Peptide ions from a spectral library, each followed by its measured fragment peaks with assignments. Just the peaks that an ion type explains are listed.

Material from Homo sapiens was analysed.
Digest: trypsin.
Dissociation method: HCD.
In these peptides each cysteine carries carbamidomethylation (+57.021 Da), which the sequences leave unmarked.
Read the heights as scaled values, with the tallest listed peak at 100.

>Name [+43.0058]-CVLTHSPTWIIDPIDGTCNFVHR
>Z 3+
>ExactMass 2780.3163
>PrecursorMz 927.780
|| mz || I || Ion ||
|| 204.043 || 20 || b1 ||
|| 303.112 || 23 || b2 ||
|| 312.178 || 19 || y2 ||
|| 326.171 || 18 || internal-IDP ||
|| 342.202 || 9 || internal-IID ||
|| 411.246 || 10 || y3 ||
|| 441.197 || 11 || internal-DPID ||
|| 495.730 || 14 || y8++ ||
|| 517.242 || 8 || b4 ||
|| 553.245 || 12 || y9++ ||
|| 554.255 || 36 || b9-H2O++ ||
|| 563.258 || 12 || b9++ ||
|| 619.801 || 8 || b10++ ||
|| 649.307 || 10 || y11-H2O++ ||
|| 654.299 || 10 || b5 ||
|| 658.312 || 86 || y11++ ||
|| 715.827 || 21 || y12++ ||
|| 741.333 || 30 || b6 ||
|| 832.384 || 12 || y6 ||
|| 921.422 || 21 || b8-H2O ||
|| 933.431 || 8 || y7 ||
|| 939.433 || 43 || b8 ||
|| 990.454 || 49 || y8 ||
|| 1105.480 || 56 || y9 ||
|| 1125.513 || 48 || b9 ||
|| 1218.567 || 13 || y10 ||
|| 1238.595 || 37 || b10 ||
|| 1315.619 || 100 || y11 ||
|| 1351.683 || 18 || b11 ||
|| 1430.647 || 42 || y12 ||
|| 1466.707 || 38 || b12 ||
|| 1543.731 || 18 || y13 ||
Match confidence: 99%

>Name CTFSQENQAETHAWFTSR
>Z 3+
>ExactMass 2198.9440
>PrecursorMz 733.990
|| mz || I || Ion ||
|| 101.071 || 22 || imm(Q) ||
|| 102.055 || 14 || imm(E) ||
|| 110.072 || 73 || imm(H) ||
|| 120.081 || 100 || imm(F) ||
|| 133.043 || 35 || a1 ||
|| 159.093 || 7 || imm(W) ||
|| 175.119 || 22 || y1 ||
|| 216.098 || 7 || internal-SQ ||
|| 234.090 || 46 || a2 ||
|| 239.114 || 7 || internal-TH ||
|| 244.074 || 29 || b2-H2O ||
|| 262.086 || 51 || b2 ||
|| 391.145 || 17 || b3-H2O ||
|| 409.152 || 12 || b3 ||
|| 510.266 || 15 || y4 ||
|| 603.289 || 7 || y10++ ||
|| 696.351 || 33 || y5 ||
|| 724.340 || 24 || y12++ ||
|| 728.316 || 7 || parent-NH3+++ ||
|| 767.384 || 35 || y6 ||
|| 780.357 || 17 || y13-NH3++ ||
|| 844.386 || 20 || y14-NH3++ ||
|| 852.885 || 7 || y14++ ||
|| 896.410 || 28 || y15++ ||
|| 904.432 || 16 || y7 ||
|| 969.930 || 20 || y16++ ||
|| 1005.489 || 23 || y8 ||
|| 1134.530 || 22 || y9 ||
|| 1205.554 || 20 || y10 ||
|| 1333.628 || 7 || y11 ||
Match confidence: 99%

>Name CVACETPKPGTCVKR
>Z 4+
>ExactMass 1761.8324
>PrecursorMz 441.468
|| mz || I || Ion ||
|| 102.056 || 10 || imm(E) ||
|| 133.044 || 37 || a1 ||
|| 143.119 || 7 || internal-VA-CO ||
|| 171.114 || 7 || internal-VA ||
|| 175.120 || 17 || y1 ||
|| 204.081 || 11 || internal-AC-CO ||
|| 226.156 || 45 || internal-PK ||
|| 232.078 || 20 || internal-AC ||
|| 232.113 || 100 || a2 ||
|| 260.108 || 11 || b2 ||
|| 262.087 || 7 || internal-TC ||
|| 290.082 || 12 || internal-CE ||
|| 303.216 || 7 || y2 ||
|| 331.147 || 6 || b3 ||
|| 391.130 || 5 || internal-CET ||
|| 400.219 || 7 || y7-H2O++ ||
|| 402.288 || 5 || y3 ||
|| 409.223 || 39 || y7++ ||
|| 437.214 || 6 || parent-NH3++++ ||
|| 473.276 || 12 || y8++ ||
|| 478.242 || 17 || y12+++ ||
|| 501.922 || 8 || y13+++ ||
|| 521.799 || 31 || y9++ ||
|| 562.321 || 8 || y4 ||
|| 572.322 || 24 || y10++ ||
|| 627.839 || 16 || y11-H2O++ ||
|| 636.843 || 23 || y11++ ||
|| 716.859 || 12 || y12++ ||
|| 720.387 || 11 || y6 ||
|| 752.375 || 6 || y13++ ||
|| 817.439 || 72 || y7 ||
|| 1042.586 || 8 || y9 ||
Match confidence: 99%